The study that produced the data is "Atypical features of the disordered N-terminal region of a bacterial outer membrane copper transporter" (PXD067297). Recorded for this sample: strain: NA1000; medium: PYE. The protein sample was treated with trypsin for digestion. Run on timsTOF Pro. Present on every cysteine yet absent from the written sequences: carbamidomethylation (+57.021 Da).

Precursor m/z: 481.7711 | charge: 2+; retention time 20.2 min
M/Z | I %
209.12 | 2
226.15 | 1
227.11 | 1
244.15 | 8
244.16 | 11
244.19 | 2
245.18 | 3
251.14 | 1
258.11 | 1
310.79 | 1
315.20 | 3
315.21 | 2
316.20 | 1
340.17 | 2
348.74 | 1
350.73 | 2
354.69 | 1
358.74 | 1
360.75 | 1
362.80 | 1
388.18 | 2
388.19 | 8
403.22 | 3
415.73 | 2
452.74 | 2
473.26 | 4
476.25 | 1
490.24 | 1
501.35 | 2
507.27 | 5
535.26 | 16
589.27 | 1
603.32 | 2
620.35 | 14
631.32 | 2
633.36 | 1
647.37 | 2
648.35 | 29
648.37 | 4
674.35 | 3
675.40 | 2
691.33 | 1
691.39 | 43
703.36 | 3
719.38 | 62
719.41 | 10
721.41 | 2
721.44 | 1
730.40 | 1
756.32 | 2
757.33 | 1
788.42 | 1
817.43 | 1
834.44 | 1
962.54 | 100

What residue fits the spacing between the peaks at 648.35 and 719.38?
The match is alanine (A): gap 71.03, residue mass 71.04.

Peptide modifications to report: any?
Negative.

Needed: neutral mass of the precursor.
961.528 Da; that is (m/z − 1.00728) times 2.

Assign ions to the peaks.
y2-H2O (226.15), b2-NH3 (227.11), y2 (244.16), y3 (315.21), b4 (388.19), p-NH3^2 (473.26), b5 (535.26), a6 (620.35), b6-NH3 (631.32), b6 (648.35), a7 (691.39), b7 (719.38), y7 (719.41), y8-H2O (788.42), p (962.54)

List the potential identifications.
1. RSSGFLAPK [confident]

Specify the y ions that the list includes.
y2, y3 and y7.

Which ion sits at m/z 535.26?
Identity of m/z 535.26: b5 - the first 5 residues (RSSGF), charge 1+.